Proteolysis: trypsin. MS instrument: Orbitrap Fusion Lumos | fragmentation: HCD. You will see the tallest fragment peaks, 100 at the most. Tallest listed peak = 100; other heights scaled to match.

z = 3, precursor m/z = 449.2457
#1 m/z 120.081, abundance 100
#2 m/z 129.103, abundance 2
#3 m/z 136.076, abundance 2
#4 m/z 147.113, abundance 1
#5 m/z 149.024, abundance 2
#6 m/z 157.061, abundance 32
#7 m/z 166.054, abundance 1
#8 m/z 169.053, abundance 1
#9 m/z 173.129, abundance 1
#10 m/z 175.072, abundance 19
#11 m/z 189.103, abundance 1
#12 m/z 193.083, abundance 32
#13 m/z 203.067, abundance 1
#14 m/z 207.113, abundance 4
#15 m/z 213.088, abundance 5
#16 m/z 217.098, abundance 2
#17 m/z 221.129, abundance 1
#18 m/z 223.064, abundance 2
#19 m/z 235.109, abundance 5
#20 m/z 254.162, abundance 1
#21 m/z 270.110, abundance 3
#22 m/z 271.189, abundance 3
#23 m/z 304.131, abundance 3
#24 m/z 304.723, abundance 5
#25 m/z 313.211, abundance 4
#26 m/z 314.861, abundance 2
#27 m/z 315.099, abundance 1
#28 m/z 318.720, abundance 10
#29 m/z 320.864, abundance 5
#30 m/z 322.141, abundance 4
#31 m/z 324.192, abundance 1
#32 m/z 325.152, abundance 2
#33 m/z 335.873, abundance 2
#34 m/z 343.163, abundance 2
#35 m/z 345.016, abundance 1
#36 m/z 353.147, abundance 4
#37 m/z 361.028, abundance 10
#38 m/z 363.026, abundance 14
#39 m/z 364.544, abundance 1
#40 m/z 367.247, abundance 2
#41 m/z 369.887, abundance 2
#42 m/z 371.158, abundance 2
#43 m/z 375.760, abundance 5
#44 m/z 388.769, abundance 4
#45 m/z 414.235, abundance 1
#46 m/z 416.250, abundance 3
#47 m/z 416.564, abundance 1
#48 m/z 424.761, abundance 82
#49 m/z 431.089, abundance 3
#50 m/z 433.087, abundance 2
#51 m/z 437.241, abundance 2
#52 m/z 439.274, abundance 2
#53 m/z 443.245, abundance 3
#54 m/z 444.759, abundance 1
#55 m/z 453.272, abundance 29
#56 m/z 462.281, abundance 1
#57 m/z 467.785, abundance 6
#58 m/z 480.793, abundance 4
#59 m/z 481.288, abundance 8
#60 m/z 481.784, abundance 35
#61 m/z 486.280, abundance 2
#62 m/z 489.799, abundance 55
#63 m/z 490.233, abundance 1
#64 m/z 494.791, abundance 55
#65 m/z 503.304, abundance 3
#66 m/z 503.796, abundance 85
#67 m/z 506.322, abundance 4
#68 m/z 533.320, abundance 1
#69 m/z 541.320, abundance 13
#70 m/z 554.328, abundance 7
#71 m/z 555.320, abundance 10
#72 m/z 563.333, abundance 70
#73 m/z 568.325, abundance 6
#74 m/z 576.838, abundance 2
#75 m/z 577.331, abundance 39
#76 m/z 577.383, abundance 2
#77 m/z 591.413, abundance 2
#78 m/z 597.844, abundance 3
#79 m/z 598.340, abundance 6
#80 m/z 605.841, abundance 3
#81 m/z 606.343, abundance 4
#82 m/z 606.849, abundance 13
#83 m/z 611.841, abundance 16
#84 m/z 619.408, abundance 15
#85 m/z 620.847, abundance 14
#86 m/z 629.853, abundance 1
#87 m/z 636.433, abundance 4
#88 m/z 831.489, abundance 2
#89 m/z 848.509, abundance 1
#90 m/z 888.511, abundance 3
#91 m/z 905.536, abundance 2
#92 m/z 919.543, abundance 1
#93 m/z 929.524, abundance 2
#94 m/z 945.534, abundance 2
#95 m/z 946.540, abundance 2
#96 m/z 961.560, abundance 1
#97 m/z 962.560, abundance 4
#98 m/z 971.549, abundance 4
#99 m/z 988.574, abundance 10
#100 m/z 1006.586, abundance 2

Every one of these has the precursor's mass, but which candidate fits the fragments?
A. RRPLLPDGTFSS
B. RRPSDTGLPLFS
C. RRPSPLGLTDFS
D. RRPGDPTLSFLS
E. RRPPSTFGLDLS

Option: A; peptide: RRPLLPDGTFSS. How many b and y ions does each candidate match? 13 for A, 2 for B, 4 for C, 2 for D and 3 for E.

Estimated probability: 0.99
Peak identities: F immonium at 120.081, y2-H2O at 175.072, y2 at 193.083, internal FS-CO at 207.113, internal PD at 213.088, internal FS-H2O at 217.098, internal FS at 235.109, internal RP at 254.162, internal PDG at 270.110, b2 at 313.211, b5 2+ at 318.720, y3-H2O at 322.141, b6 2+ at 367.247, internal PDGT at 371.158, b7-NH3 2+ at 416.250, b7 2+ at 424.761, prec-H2O 3+ at 443.245, b8-NH3 2+ at 444.759, b8 2+ at 453.272, b9-H2O 2+ at 494.791, b9 2+ at 503.796, b4-NH3 at 506.322, b10-H2O 2+ at 568.325, b10 2+ at 577.331, b11-H2O 2+ at 611.841, b5-NH3 at 619.408, b11 2+ at 620.847, b5 at 636.433, b7-NH3 at 831.489, b7 at 848.509, b8-NH3 at 888.511, b8 at 905.536, b9-H2O at 988.574, b9 at 1006.586